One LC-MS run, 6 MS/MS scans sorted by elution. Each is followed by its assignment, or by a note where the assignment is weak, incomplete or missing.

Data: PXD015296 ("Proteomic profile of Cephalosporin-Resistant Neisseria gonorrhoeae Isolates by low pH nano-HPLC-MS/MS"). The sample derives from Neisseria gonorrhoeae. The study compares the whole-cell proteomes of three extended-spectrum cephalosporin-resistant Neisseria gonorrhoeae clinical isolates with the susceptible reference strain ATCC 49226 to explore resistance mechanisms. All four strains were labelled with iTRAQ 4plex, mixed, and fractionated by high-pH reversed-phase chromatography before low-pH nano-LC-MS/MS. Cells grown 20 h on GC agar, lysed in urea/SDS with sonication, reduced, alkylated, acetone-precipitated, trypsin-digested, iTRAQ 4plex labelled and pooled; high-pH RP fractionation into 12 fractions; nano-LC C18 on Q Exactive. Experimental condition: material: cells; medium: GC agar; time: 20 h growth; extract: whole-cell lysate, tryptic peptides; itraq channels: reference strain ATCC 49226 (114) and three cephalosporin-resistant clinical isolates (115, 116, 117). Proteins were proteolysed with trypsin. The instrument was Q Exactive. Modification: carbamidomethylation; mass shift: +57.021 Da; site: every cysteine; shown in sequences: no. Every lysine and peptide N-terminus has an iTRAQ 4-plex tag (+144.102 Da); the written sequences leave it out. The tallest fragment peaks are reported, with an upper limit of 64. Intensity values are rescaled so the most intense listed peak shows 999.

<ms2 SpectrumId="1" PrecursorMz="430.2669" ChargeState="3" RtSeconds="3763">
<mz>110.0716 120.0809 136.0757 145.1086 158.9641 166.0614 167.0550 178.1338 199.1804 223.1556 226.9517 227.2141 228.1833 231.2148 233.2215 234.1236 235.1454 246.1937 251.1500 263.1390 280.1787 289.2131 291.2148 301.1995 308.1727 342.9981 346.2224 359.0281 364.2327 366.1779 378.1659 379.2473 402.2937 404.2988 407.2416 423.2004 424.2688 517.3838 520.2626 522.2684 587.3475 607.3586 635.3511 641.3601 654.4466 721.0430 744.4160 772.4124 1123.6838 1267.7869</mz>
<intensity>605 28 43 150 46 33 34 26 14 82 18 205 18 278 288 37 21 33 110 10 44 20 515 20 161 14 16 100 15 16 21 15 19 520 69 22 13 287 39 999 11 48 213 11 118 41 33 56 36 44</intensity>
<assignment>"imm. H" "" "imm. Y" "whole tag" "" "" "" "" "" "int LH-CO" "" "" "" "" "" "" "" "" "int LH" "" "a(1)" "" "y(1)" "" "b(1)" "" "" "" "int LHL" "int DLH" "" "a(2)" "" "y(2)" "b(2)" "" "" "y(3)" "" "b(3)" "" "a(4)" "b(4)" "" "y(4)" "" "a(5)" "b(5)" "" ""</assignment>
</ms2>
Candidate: YVDLHLLK
Confidence: confident
Bond coverage: 7 of 7; Peptide ends: one end was not made by the enzyme

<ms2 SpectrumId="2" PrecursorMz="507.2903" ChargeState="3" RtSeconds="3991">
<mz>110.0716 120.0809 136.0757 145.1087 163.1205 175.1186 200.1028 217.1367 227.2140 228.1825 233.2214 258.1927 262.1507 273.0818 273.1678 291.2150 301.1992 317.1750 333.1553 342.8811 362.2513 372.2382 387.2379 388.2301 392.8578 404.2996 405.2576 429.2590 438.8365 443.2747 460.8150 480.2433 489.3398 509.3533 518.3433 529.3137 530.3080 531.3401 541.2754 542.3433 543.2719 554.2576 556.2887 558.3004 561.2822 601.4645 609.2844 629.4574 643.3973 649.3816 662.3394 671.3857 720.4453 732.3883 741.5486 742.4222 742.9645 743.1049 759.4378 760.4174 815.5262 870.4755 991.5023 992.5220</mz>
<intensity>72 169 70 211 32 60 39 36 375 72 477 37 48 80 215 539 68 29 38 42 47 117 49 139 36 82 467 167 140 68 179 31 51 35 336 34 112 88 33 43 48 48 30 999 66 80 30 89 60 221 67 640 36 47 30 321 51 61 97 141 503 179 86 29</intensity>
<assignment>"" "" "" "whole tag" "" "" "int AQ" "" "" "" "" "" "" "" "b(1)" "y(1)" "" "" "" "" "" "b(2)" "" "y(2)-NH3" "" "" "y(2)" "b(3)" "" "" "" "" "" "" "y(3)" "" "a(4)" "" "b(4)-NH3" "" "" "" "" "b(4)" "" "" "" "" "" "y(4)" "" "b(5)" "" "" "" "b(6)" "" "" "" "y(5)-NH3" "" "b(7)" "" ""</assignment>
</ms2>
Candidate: QVGELAQMLNK picked at isotope +1
Confidence: confident
Bond coverage: 10 of 10

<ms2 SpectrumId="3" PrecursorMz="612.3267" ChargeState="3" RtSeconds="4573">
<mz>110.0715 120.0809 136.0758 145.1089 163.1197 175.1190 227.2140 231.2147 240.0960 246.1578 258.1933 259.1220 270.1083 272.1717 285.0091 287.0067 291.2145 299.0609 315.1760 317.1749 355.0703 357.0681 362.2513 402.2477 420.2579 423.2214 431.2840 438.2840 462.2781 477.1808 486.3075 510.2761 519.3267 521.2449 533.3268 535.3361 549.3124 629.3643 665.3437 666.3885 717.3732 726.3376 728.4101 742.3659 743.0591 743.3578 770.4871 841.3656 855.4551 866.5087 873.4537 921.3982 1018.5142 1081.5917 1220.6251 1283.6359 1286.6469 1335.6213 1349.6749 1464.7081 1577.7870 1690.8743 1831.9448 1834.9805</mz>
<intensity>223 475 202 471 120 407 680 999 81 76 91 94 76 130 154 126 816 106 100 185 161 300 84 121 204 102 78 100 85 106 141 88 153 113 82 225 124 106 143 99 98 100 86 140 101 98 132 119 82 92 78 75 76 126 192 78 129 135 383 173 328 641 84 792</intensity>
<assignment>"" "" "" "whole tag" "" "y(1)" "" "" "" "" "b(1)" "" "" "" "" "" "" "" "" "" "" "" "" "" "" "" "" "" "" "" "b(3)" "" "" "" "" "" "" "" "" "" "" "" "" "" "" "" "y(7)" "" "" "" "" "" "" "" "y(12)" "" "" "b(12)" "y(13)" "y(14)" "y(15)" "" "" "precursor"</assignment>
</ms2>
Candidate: LLDEGQAGDNVGVLLR with a sodium ion in place of a proton (+21.982 Da) (unlocalised)
Confidence: doubtful

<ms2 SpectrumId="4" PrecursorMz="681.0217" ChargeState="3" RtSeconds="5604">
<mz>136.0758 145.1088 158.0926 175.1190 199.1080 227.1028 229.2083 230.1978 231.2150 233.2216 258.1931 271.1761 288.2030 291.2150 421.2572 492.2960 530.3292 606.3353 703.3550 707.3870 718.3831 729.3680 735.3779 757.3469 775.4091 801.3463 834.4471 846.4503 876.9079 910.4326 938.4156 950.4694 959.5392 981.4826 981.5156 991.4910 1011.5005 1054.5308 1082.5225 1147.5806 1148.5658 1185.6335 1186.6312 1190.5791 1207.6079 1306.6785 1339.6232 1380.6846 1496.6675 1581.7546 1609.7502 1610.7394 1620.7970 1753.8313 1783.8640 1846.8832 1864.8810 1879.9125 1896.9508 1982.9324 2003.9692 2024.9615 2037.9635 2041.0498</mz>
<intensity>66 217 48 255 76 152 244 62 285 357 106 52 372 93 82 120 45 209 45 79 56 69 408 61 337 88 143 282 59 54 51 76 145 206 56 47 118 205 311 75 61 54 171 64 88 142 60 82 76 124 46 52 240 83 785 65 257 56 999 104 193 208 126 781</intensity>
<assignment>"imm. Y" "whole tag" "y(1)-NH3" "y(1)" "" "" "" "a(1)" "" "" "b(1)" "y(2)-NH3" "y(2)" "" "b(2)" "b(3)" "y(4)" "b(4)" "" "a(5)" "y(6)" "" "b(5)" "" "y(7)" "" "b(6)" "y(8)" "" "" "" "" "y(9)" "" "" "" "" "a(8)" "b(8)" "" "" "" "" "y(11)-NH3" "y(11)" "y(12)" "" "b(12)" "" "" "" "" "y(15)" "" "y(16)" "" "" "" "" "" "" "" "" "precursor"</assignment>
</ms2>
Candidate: LYANEVPEIAGGMLEIR, carrying a sodium ion in place of a proton (+21.982 Da) at an undetermined site
Confidence: fairly confident

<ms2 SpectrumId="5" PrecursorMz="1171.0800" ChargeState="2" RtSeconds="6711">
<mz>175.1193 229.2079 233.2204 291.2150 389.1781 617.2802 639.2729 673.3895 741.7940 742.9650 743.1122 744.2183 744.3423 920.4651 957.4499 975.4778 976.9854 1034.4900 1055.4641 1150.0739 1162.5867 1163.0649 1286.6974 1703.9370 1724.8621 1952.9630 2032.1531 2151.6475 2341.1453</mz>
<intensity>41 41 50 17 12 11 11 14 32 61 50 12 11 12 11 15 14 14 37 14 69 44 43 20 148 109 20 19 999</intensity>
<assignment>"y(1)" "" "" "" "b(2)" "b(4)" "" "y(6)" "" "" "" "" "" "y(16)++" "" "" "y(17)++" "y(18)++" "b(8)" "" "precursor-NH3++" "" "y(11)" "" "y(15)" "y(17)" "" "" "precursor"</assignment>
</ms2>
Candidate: EDLDSLTDEEIIELASNLR plus a sodium ion in place of a proton (+21.982 Da), site not determined
Confidence: tentative

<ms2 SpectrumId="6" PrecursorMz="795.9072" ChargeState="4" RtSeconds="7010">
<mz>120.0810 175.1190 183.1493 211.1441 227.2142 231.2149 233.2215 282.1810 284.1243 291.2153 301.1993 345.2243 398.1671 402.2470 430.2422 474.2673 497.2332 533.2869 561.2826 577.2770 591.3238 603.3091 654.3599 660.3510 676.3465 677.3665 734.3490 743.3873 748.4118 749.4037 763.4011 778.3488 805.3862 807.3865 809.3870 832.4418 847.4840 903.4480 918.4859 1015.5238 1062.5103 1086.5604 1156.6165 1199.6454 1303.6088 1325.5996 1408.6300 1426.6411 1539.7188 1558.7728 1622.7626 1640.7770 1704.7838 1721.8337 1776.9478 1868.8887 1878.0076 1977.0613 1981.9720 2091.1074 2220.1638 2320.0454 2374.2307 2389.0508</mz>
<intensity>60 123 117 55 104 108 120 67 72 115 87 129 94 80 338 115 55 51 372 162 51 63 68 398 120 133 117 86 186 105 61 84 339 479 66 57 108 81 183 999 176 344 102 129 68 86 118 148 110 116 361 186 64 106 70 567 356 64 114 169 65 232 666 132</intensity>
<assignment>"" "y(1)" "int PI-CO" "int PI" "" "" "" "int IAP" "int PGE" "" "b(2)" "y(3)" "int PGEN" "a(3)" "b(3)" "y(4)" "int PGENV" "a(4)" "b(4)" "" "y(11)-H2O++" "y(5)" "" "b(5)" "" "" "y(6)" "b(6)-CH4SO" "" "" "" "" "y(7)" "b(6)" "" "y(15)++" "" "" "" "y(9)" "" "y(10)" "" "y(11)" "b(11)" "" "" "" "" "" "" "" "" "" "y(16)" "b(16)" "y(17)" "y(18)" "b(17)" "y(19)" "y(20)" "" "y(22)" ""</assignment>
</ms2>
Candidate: GVEMVM[Oxidation]PGENVTITVELIAPIAMEEGLR, carrying a sodium ion in place of a proton (+21.982 Da) at an undetermined site
Confidence: leaning
Runners-up: GVEM[Oxidation]VMPGENVTITVELIAPIAMEEGLR plus a sodium ion in place of a proton (+21.982 Da), site not determined (doubtful)
Too few site-determining ions to place the modification firmly.